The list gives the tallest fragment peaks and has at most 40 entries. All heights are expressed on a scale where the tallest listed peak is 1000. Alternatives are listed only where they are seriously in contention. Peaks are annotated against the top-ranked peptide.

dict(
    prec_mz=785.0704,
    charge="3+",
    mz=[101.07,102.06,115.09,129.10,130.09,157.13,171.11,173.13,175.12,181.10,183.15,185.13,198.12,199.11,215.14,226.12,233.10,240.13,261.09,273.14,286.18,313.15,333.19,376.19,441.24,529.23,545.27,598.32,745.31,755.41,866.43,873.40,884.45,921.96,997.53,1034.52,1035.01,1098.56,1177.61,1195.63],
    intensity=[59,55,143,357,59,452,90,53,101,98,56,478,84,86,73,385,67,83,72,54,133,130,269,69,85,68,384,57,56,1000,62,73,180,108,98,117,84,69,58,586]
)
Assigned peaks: 175.12 [y1]; 333.19 [y3]; 545.27 [y5]; 273.14 [y5++]; 755.41 [y7]; 884.45 [y8]; 997.53 [y9]; 1195.63 [y11]; 921.96 [y17++]; 1034.52 [y19++]; 185.13 [b2]; 286.18 [b3]; 598.32 [b6]; 866.43 [y8-H2O]; 1177.61 [y11-H2O]; 157.13 [a2]; 171.11 [internal-TP-CO]; 181.10 [internal-TP-H2O]; 198.12 [internal-PQ-CO]; 199.11 [internal-TP]; 215.14 [internal-LT]; 226.12 [internal-PQ]; 313.15 [internal-PQS]; 441.24 [internal-PTLE]; 529.23 [internal-PQSSE]; 101.07 [imm(Q)]; 102.06 [imm(E)]
Best match: ALTPQSSESEKPTLEPLPDSAR
Confidence: very strong
Modifications: none
Theoretical neutral mass: 2352.1809 Da
Matched intensity: 81%
Species: Neurospora crassa
Order taken from the database: A1-L2, P4-Q5, S7-K11, P12-T13, P16-L17, P18-D19, S20-A21

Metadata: Sample species: Neurospora crassa. The sample: strain: FGSC 2489; genotype: wild type; medium: Vogel's salts, pre-grown on 2% sucrose; treatment: D-galacturonic acid + L-rhamnose; dose: 1 mM each; time: 2 minute. The peptides result from digestion with trypsin. What were the spectra measured on? Q Exactive.